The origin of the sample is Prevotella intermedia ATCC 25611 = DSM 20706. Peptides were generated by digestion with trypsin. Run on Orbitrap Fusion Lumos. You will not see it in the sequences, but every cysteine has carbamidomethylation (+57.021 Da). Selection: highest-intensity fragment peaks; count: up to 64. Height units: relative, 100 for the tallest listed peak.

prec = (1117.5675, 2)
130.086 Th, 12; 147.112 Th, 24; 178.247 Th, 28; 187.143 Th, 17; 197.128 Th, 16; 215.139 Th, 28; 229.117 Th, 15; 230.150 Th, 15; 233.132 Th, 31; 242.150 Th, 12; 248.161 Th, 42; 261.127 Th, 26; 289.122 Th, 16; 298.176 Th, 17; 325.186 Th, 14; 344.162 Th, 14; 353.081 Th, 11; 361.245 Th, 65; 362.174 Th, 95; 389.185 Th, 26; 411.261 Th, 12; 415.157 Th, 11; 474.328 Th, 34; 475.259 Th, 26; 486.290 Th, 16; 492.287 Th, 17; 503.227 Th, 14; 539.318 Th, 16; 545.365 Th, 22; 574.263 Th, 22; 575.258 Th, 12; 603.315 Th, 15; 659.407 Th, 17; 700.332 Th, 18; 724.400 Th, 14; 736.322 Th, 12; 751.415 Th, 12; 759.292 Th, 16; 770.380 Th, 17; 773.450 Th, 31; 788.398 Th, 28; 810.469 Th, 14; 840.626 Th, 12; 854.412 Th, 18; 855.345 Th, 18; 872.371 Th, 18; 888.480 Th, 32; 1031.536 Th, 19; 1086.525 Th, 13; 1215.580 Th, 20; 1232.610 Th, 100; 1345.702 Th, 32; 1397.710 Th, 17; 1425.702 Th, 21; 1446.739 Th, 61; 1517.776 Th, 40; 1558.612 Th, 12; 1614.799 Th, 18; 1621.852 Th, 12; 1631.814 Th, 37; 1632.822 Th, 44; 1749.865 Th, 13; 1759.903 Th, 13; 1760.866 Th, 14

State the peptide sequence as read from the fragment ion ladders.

The precursor m/z of 1117.5675 at charge 2+ translates to a neutral mass of 2233.120 Da.

From a start of water plus a proton (19.018), the y ions read from the C-terminal end:
y1 147.112: +128.094 = K
y2 248.161: +101.049 = T
y3 361.245: +113.084 = L/I
y4 474.328: +113.083 = L/I
y5 545.365: +71.037 = A
y6 659.407: +114.042 = N
y7 773.450: +114.043 = N
y8 888.480: +115.030 = D
y9 1031.536: +143.056 = E(+14.02)
y11 1232.610: +201.074 = perhaps N + S (order unknown)
y12 1345.702: +113.092 = L/I
y13 1446.739: +101.037 = T
y14 1517.776: +71.037 = A
y15 1631.814: +114.038 = N
From the end of the y ladder to the whole peptide (MH+): 602.31 = an unread stretch

b ladder from the N-terminus, baseline proton = 1.007:
b2 215.139: +214.132 = perhaps L/I + T (order unknown)
b3 362.174: +147.035 = M(+15.99)
b4 475.259: +113.085 = L/I
b5 603.315: +128.056 = Q
b7 788.398: +185.083 = perhaps A + N, or G + Q (order unknown)

These steps get as far as [gap 214.132]M(+15.99)LQNATL[gap 201.074]E(+14.02)DNNALLTK, leaving the gaps open. Each L may be isoleucine.

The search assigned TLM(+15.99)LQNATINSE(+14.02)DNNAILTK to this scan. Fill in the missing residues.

TL weighs 214.132, for the gap of 214.132.
NS weighs 201.075, for the gap of 201.074.
The whole peptide comes to 2233.126 Da, against 2233.120 measured.

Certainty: fairly high, 90%
Fragment annotation: 130.086 -> y1-NH3; 147.112 -> y1; 187.143 -> a2; 197.128 -> b2-H2O; 215.139 -> b2; 230.150 -> y2-H2O; 233.132 -> int(LM(+15.99)-CO); 242.150 -> int(LQ); 248.161 -> y2; 261.127 -> int(LM(+15.99)); 298.176 -> b3-CH4SO; 344.162 -> b3-H2O; 361.245 -> y3; 362.174 -> b3; 389.185 -> int(M(+15.99)LQ); 411.261 -> b4-CH4SO; 415.157 -> int(DNNA); 474.328 -> y4; 475.259 -> b4; 503.227 -> int(M(+15.99)LQN); 539.318 -> b5-CH4SO; 545.365 -> y5; 603.315 -> b5; 659.407 -> y6; 700.332 -> b6-NH3; 724.400 -> b7-CH4SO; 770.380 -> b7-H2O; 773.450 -> y7; 788.398 -> b7; 888.480 -> y8; 1031.536 -> y9; 1215.580 -> y11-NH3; 1232.610 -> y11; 1345.702 -> y12; 1446.739 -> y13; 1517.776 -> y14; 1614.799 -> y15-NH3; 1631.814 -> y15; 1632.822 -> y15 M+1